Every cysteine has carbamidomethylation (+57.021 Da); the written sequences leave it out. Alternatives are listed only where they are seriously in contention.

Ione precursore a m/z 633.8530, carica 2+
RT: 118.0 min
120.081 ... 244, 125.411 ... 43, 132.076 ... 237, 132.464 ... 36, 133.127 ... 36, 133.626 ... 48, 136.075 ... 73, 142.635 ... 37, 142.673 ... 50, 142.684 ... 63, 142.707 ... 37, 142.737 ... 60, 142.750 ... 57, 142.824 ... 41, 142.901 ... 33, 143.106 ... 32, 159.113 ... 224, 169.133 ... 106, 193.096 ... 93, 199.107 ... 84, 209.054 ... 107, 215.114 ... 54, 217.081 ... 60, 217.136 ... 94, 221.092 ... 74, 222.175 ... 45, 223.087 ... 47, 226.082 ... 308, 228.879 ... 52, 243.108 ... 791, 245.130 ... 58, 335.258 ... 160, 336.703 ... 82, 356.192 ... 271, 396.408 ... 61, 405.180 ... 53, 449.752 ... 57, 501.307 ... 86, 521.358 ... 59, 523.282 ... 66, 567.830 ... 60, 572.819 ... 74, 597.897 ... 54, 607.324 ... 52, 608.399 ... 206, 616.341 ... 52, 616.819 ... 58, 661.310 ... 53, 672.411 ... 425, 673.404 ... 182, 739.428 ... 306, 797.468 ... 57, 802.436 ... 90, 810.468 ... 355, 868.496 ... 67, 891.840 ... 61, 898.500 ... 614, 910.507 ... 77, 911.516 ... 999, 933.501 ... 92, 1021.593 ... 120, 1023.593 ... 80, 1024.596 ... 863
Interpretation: NQLTAMSSVLAK(+4.03)
Probability correct: 0.99
PTMs: a SILAC label on K12; Elemental formula: C53H91[2H]4N15O18S; Intensity explained: 47%; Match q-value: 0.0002; Taxon: Homo sapiens; Measured neutral mass: 1265.691 Da
Peak labels: 133.127 = y1-H2O; 215.114 = a2; 222.175 = y2; 226.082 = b2-NH3; 243.108 = b2; 335.258 = y3; 356.192 = b3; 405.180 = MSSV internal; 521.358 = y5; 567.830 = y11-H2O(2+); 739.428 = y7; 810.468 = y8; 911.516 = y9; 1024.596 = y10

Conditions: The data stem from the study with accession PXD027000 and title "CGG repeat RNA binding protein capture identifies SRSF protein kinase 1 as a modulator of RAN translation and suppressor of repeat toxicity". Organism of origin: Homo sapiens. The study captures proteins bound to CGG repeat RNA inside cells to find regulators of repeat-associated non-AUG (RAN) translation in FXTAS. HEK293T cells were SILAC-labelled, with light cells expressing a PP7-tagged AUG-nLuc control RNA, medium cells a CGG100 repeat RNA and heavy cells a GGGGCC70 repeat RNA. Tagged RNAs were pulled down via FLAG-tagged PP7 coat protein under basal conditions or after thapsigargin-induced stress, in two independent experiments. Digestion protease: trypsin. Instrument used: Orbitrap Fusion. Fragmentation used: HCD.